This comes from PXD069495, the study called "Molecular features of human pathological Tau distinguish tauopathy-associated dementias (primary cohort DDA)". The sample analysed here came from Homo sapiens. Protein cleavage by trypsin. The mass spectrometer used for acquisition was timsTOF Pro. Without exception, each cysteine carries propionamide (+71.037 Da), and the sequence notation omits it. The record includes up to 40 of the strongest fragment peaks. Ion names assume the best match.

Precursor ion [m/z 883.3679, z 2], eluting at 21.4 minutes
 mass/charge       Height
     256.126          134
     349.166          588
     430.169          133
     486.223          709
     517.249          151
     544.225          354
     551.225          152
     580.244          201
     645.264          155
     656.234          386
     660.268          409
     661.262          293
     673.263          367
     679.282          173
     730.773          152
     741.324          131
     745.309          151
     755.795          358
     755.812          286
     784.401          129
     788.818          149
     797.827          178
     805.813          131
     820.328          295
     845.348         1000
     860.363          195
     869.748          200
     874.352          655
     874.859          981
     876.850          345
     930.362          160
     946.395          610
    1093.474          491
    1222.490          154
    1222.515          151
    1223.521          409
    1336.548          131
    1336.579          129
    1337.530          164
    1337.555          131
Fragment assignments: 349.166 = y2 +CR, 486.223 = y3 +H, 660.268 = y4 +C, 845.348 = y6 +GQ, 946.395 = y7 +T, 1093.474 = y8 +F, 1222.515 = y9 +E, 1336.548 = y10 +N, 755.795 = y11²⁺ +C, 256.126 = b3 +GPT, 430.169 = b4 +C, 544.225 = b5 +N, 673.263 = b6 +E, 820.328 = b7 +F, 797.827 = y12-NH3²⁺, 656.234 = b6-NH3, 645.264 = a6, 874.352 = precursor-H2O²⁺, 874.859 = precursor-NH3²⁺, 1337.555 = y10+i
Peptide matches:
- GPTCNEFTGQCHCR (99%)
Modified residues: only the fixed ones; Molecular formula: C70H108N24O24S3; Theoretical neutral mass: 1764.7130 Da; Share of listed intensity explained: 68%; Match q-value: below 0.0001; Protein match: Laminin subunit beta-2 (LAMB2, P55268); Protein positions: 1104-1117; Measured neutral mass: 1764.721 Da; Stretches of unproven order: G1-T3, G9-Q10, C13-R14